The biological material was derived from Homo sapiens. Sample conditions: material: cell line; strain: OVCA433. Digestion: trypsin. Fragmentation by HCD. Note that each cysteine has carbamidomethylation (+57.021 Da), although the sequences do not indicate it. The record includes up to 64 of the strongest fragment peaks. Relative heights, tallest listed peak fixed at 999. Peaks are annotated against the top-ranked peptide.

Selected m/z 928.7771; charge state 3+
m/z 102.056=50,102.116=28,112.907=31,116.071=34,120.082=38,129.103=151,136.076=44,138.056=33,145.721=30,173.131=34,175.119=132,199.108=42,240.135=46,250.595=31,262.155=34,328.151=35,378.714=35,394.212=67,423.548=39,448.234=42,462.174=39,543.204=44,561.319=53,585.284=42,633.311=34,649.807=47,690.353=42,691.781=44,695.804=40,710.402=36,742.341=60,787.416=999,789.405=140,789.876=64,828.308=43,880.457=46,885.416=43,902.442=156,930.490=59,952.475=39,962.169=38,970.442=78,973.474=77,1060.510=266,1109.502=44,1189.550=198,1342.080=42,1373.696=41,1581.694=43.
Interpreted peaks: y1 +R = 175.119 | y3 +CI = 448.234 | y4 +L = 561.319 | y5 +E = 690.353 | y6 +P = 787.416 | y6++ = 394.212 | y7 +D = 902.442 | y8 +A = 973.474 | y9 +S = 1060.510 | y10 +E = 1189.550 | b9 = 970.442 | y7-NH3 = 885.416 | b2-H2O = 240.135 | b15-NH3++ = 789.876 | a1 = 102.056 | int PT = 199.108 | int PTE = 328.151 | int PQDSD = 543.204
Plausible peptides:
- EKLGPQDSDPTEANLESADPELCIR (confidence 90%)
Mods: only the fixed ones; Formula: C115H186N32O46S; Precursor mass error: +6.3 ppm; Matched intensity: 63%; Cleavages seen: 10 of 24; Protein match: Inverted formin-2 (INF2, Q27J81); Protein positions: 16-40; Order not shown by the fragments: E1-D9, P10-L15, C23-I24